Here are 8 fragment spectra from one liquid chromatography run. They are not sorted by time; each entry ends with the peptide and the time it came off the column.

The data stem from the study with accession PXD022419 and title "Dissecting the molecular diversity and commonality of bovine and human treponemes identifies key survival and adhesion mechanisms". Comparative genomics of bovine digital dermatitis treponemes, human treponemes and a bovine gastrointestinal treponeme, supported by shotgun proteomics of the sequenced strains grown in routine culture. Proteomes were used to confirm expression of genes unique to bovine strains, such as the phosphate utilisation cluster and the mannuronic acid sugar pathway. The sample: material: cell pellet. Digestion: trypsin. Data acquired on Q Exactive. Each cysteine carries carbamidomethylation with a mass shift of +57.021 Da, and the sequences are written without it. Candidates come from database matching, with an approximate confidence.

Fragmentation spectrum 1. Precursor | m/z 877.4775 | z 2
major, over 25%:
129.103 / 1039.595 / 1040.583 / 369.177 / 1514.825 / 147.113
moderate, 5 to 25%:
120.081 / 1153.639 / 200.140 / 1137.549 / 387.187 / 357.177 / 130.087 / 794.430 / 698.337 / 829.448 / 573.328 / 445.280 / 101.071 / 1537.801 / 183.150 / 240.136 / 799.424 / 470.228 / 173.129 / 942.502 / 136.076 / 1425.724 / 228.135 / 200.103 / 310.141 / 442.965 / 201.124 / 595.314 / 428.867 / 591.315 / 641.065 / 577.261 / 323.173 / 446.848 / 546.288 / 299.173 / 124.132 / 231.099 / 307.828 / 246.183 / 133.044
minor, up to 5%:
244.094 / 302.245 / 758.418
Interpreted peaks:
- y1, 147.11
- y2, 246.18
- y4, 445.28
- y7, 758.42
- y8, 829.45
- y10, 1039.60
- y11, 1153.64
- b3, 387.19
- b11^2+, 591.32
- y1-H2O, 129.10
- y1-NH3, 130.09
- b2-H2O, 240.14
- b3-H2O, 369.18
- b4-H2O, 470.23
- b6-NH3, 698.34
- internal-LAN, 299.17
- immonium Q, 101.07
Best candidate: (ac)-SKETLNPLANAQAQVK [98%]
Recorded at 46.3 min

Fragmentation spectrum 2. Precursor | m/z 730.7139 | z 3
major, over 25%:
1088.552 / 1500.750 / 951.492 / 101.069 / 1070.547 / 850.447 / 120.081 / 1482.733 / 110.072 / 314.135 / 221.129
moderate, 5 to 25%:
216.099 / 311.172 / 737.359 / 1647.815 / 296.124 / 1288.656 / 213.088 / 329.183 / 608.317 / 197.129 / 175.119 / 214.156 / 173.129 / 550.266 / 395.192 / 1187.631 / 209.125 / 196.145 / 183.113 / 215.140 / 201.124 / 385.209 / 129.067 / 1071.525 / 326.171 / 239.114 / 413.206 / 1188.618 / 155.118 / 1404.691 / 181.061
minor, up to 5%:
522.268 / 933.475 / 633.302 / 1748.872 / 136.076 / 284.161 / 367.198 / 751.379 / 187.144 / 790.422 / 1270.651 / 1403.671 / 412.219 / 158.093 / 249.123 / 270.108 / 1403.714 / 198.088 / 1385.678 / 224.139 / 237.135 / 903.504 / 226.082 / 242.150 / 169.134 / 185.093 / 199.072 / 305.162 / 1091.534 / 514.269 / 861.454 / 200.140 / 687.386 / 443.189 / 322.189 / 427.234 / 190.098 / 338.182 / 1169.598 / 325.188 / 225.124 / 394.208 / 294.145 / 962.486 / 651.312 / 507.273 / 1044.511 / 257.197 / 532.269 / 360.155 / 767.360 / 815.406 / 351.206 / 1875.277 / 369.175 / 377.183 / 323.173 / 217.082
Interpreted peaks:
- y1, 175.12
- y2, 322.19
- y4, 507.27
- y5, 608.32
- y6, 737.36
- y7, 850.45
- y8, 951.49
- y9, 1088.55
- y10, 1187.63
- y13, 1500.75
- y14, 1647.82
- y15, 1748.87
- b2, 201.12
- b3, 329.18
- y1-NH3, 158.09
- y2-NH3, 305.16
- y8-H2O, 933.48
- y9-H2O, 1070.55
- y9-NH3, 1071.53
- y11-H2O, 1270.65
- y12-H2O, 1385.68
- y13-H2O, 1482.73
- y14-H2O^2+, 815.41
- b2-H2O, 183.11
- b3-H2O, 311.17
- a2, 173.13
- internal-PD-CO, 185.09
- internal-IT-CO, 187.14
- internal-IT-H2O, 197.13
- internal-SQ-H2O, 198.09
- internal-DT-H2O, 199.07
- internal-PD, 213.09
- internal-QI-CO, 214.16
- internal-IT, 215.14
- internal-SQ, 216.10
- internal-DT, 217.08
- internal-TF-CO, 221.13
- internal-VH, 237.14
- internal-HT, 239.11
- internal-QI, 242.15
- internal-TF, 249.12
- internal-PDT-H2O, 296.12
- internal-PDT, 314.14
- internal-TVH, 338.18
- internal-FPD, 360.16
- internal-PDTV, 413.21
- internal-PDTVH, 550.27
- internal-PDTVHT, 651.31
- immonium H, 110.07
- immonium F, 120.08
Best candidate: LSQITFPDTVHTIETNAFR [99%]
Recorded at 62.4 min

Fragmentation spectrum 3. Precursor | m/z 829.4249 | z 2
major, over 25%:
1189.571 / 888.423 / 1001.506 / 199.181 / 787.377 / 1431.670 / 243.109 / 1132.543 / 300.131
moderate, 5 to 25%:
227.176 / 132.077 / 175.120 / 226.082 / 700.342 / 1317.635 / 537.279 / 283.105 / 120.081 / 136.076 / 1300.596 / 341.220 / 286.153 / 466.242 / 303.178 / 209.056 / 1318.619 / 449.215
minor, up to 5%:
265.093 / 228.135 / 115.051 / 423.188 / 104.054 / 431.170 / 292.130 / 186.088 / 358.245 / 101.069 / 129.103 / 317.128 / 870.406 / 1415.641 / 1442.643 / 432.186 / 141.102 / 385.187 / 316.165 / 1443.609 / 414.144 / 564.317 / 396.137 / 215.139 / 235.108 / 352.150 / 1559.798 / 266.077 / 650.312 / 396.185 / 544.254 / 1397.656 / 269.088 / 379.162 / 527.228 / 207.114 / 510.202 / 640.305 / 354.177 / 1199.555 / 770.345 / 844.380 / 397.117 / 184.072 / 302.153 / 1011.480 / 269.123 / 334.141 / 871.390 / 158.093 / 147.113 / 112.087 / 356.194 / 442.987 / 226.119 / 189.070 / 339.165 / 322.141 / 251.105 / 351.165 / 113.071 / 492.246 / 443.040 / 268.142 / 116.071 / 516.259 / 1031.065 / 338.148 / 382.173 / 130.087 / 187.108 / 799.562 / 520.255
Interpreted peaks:
- y1, 175.12
- y2, 303.18
- y3, 466.24
- y4, 537.28
- y5, 700.34
- y6, 787.38
- y7, 888.42
- y8, 1001.51
- y9, 1132.54
- y10, 1189.57
- y11, 1317.64
- y12, 1431.67
- b2, 227.18
- b3, 341.22
- y1-NH3, 158.09
- y2-NH3, 286.15
- y3-NH3, 449.22
- y4-NH3, 520.26
- y6-NH3, 770.35
- y7-H2O, 870.41
- y7-NH3, 871.39
- y11-NH3, 1300.60
- y11-H2O^2+, 650.31
- a2, 199.18
- internal-QG, 186.09
- internal-GM, 189.07
- internal-YA-CO, 207.11
- internal-IT, 215.14
- internal-IN, 228.14
- internal-YA, 235.11
- internal-NQ, 243.11
- internal-SY, 251.11
- internal-YQ, 292.13
- internal-NQG, 300.13
- internal-GMI, 302.15
- internal-QGM, 317.13
- internal-SYA, 322.14
- internal-TSY-H2O, 334.14
- internal-TSY, 352.15
- internal-INQ, 356.19
- internal-TSYA, 423.19
- internal-NQGM, 431.17
- immonium M, 104.05
- immonium R-NH3, 112.09
- immonium Y, 136.08
Best candidate: LINQGMITSYAYQR [99%]
Recorded at 50.5 min

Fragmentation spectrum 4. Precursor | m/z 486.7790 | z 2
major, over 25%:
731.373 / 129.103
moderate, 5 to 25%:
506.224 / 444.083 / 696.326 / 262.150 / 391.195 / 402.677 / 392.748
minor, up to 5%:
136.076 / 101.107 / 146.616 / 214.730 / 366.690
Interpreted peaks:
- y2, 262.15
- y3, 391.20
- y4, 506.22
- y6, 731.37
- a1, 101.11
Best candidate: KLPKDESR [99%]
Recorded at 13.1 min

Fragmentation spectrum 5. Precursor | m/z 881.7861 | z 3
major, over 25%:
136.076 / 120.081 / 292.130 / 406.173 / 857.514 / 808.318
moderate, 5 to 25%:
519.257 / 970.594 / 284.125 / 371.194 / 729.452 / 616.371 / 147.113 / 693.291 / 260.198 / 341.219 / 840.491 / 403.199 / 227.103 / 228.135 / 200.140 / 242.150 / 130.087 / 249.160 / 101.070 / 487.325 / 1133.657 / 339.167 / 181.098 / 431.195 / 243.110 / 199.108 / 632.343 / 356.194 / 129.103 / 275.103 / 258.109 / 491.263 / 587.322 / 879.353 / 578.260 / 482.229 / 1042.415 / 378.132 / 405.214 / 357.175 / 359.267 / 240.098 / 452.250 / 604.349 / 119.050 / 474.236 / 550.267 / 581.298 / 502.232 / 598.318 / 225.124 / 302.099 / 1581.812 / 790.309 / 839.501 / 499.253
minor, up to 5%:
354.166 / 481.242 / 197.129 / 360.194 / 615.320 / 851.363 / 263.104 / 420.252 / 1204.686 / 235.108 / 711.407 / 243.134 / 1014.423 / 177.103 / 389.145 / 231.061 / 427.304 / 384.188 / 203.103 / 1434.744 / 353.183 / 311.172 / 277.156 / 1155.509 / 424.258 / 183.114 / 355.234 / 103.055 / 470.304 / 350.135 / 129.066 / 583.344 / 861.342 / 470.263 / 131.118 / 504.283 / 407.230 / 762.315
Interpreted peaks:
- y1, 147.11
- y2, 260.20
- y3, 359.27
- y4, 487.33
- y5, 616.37
- y6, 729.45
- y7, 857.51
- y8, 970.59
- y9, 1133.66
- y10, 1204.69
- y12, 1434.74
- y13, 1581.81
- b2, 292.13
- b3, 406.17
- b4, 519.26
- b5, 632.34
- y1-H2O, 129.10
- y1-NH3, 130.09
- y7-H2O, 839.50
- y7-NH3, 840.49
- y7-H2O^2+, 420.25
- b2-NH3, 275.10
- b3-NH3, 389.15
- b4-NH3, 502.23
- b5-NH3, 615.32
- a4, 491.26
- a5, 604.35
- internal-PE-CO, 199.11
- internal-NL-CO, 200.14
- internal-LE-H2O, 225.12
- internal-PE, 227.10
- internal-NL, 228.14
- internal-DD, 231.06
- internal-AY, 235.11
- internal-EQ-H2O, 240.10
- internal-IQ, 242.15
- internal-QN, 243.11
- internal-LE, 243.13
- internal-YI-CO, 249.16
- internal-EQ, 258.11
- internal-FD, 263.10
- internal-YI, 277.16
- internal-PEG, 284.13
- internal-DDA, 302.10
- internal-EQV-H2O, 339.17
- internal-NLL, 341.22
- internal-DAY, 350.14
- internal-QLE-H2O, 353.18
- internal-IQL, 355.23
- internal-QNL, 356.19
- internal-EQV, 357.18
- internal-QLE, 371.19
- internal-FDD, 378.13
- internal-YIQ, 405.21
- internal-PEGF, 431.20
- internal-LEQV, 470.26
- internal-QLEQ, 499.25
- internal-PEGFF, 578.26
- internal-PEGFFD, 693.29
- immonium Q, 101.07
- immonium F, 120.08
- immonium Y, 136.08
Best candidate: YQNLLPEGFFDDAYIQLEQVLK [99%]
Recorded at 95.2 min

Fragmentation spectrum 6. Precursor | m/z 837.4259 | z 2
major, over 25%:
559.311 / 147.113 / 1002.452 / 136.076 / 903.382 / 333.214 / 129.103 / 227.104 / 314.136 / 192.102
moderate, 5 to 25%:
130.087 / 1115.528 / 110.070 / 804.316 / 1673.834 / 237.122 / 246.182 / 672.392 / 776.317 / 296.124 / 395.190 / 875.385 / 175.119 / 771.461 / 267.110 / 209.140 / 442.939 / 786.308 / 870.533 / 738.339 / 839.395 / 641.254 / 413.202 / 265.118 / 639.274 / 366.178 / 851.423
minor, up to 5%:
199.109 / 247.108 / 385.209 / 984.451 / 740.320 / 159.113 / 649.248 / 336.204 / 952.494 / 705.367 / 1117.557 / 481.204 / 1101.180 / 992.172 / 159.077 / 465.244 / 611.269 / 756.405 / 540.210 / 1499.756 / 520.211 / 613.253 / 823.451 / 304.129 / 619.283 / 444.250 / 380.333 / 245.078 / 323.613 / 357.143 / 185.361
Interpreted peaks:
- y1, 147.11
- y2, 246.18
- y3, 333.21
- y5, 559.31
- y6, 672.39
- y7, 771.46
- y8, 870.53
- y13^2+, 705.37
- b2, 265.12
- b7, 804.32
- b8, 903.38
- b9, 1002.45
- b10, 1115.53
- y1-H2O, 129.10
- y1-NH3, 130.09
- y4-H2O, 444.25
- b2-H2O, 247.11
- b3-H2O, 304.13
- b6-H2O, 649.25
- b7-H2O, 786.31
- b9-H2O, 984.45
- a2, 237.12
- a7, 776.32
- a8, 875.39
- p, 1673.83
- internal-TG, 159.08
- internal-PE-CO, 199.11
- internal-PE, 227.10
- internal-DE, 245.08
- internal-EH, 267.11
- internal-PES-H2O, 296.12
- internal-PES, 314.14
- internal-HVV, 336.20
- internal-EHV, 366.18
- internal-PESV, 413.20
- internal-EHVV, 465.24
- internal-DEHV, 481.20
- immonium H, 110.07
- immonium Y, 136.08
Best candidate: YTGTDEHVVIPESVK [99%]
Recorded at 37.7 min

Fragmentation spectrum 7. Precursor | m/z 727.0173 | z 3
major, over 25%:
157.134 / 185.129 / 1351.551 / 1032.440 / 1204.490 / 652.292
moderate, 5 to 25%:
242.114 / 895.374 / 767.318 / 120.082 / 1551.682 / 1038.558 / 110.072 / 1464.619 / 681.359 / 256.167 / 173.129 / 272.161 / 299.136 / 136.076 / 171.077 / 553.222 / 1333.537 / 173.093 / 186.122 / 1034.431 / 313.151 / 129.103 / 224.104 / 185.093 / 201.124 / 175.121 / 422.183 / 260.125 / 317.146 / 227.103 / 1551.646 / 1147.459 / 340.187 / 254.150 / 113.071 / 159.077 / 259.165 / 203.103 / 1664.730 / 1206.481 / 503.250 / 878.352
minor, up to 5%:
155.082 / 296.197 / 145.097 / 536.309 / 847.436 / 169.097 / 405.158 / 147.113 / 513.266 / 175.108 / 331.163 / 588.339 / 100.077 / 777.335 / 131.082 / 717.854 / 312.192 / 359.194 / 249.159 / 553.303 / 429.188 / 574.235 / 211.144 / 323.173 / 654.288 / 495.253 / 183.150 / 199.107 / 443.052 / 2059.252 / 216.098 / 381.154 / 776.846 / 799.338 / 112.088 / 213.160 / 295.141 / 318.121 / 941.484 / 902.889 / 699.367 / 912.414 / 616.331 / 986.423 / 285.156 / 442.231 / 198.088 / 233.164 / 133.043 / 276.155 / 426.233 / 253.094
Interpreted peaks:
- y1, 175.12
- y3, 422.18
- y4, 553.22
- y5, 652.29
- y6, 767.32
- y7, 895.37
- y8, 1032.44
- y9, 1147.46
- y9^2+, 574.24
- y10, 1204.49
- y11, 1351.55
- y12, 1464.62
- y13, 1551.68
- y14, 1664.73
- b2, 185.13
- b3, 256.17
- y2-NH3, 318.12
- y3-NH3, 405.16
- y7-NH3, 878.35
- y11-H2O, 1333.54
- b5-H2O, 426.23
- a2, 157.13
- internal-SA-CO, 131.08
- internal-AT-CO, 145.10
- internal-AT-H2O, 155.08
- internal-SA, 159.08
- internal-AT, 173.09
- internal-LS-CO, 173.13
- internal-LS, 201.12
- internal-ATS-H2O, 242.11
- internal-DH, 253.09
- internal-SAL-H2O, 254.15
- internal-ATS, 260.13
- internal-SAL, 272.16
- internal-ATSA, 331.16
- internal-SALS, 359.19
- internal-DHQ, 381.15
- immonium H, 110.07
- immonium R-NH3, 112.09
- immonium F, 120.08
- immonium C(cam), 133.04
Best candidate: ALATSALSIFGDHQDVMSCR [99%]
Probably co-isolated: TTNVPEIYLFEK, 2+, precursor 727.38. Ions: y1 147.11, b2 203.10, y2 276.16, b3 317.15, b5 513.27, y4 536.31, y5 699.37, y8 1038.56
Recorded at 60.1 min

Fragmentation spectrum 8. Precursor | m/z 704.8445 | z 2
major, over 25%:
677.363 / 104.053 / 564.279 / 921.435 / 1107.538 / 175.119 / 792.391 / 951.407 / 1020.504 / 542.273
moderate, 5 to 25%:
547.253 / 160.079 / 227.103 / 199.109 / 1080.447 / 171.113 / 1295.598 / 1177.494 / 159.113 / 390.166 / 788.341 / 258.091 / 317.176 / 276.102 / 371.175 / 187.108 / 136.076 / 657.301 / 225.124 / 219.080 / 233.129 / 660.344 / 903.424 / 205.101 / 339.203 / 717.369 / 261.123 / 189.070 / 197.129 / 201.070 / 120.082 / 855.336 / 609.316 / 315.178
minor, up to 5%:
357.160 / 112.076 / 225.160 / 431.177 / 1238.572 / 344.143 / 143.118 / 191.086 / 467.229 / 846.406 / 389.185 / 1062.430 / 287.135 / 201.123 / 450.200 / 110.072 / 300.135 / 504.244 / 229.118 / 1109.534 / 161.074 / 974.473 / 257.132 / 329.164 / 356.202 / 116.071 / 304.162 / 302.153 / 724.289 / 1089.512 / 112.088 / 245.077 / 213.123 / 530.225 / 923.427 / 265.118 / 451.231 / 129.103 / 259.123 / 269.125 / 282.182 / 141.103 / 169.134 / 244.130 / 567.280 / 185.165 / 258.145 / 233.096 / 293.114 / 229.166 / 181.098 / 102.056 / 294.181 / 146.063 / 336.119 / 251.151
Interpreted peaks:
- y1, 175.12
- y2, 304.16
- y3, 467.23
- y4, 564.28
- y5, 677.36
- y6, 792.39
- y7, 921.44
- y8, 1020.50
- y9, 1107.54
- y10, 1238.57
- y11, 1295.60
- b2, 171.11
- b3, 302.15
- b4, 389.19
- y2-NH3, 287.14
- y3-NH3, 450.20
- y4-NH3, 547.25
- y5-NH3, 660.34
- y7-H2O, 903.42
- b4-H2O, 371.18
- a2, 143.12
- internal-SV-CO, 159.11
- internal-GM-CO, 161.07
- internal-SV, 187.11
- internal-GM, 189.07
- internal-MS-CO, 191.09
- internal-MS-H2O, 201.07
- internal-VE-CO, 201.12
- internal-MS, 219.08
- internal-VE, 229.12
- internal-PY-CO, 233.13
- internal-ED, 245.08
- internal-GMS-H2O, 258.09
- internal-PY, 261.12
- internal-YE-CO, 265.12
- internal-GMS, 276.10
- internal-YE, 293.11
- internal-PYE, 390.17
- internal-SVED, 431.18
- immonium E, 102.06
- immonium M, 104.05
- immonium R-NH3, 112.09
- immonium Y, 136.08
Best candidate: LGMSVEDLPYER [99%]
Probably co-isolated: MTPEYMDGYFR, 2+, precursor 705.30. Ions: b2 233.10, y4 542.27, y5 657.30, y6 788.34, y7 951.41, y8 1080.45, y9 1177.49
Recorded at 53.9 min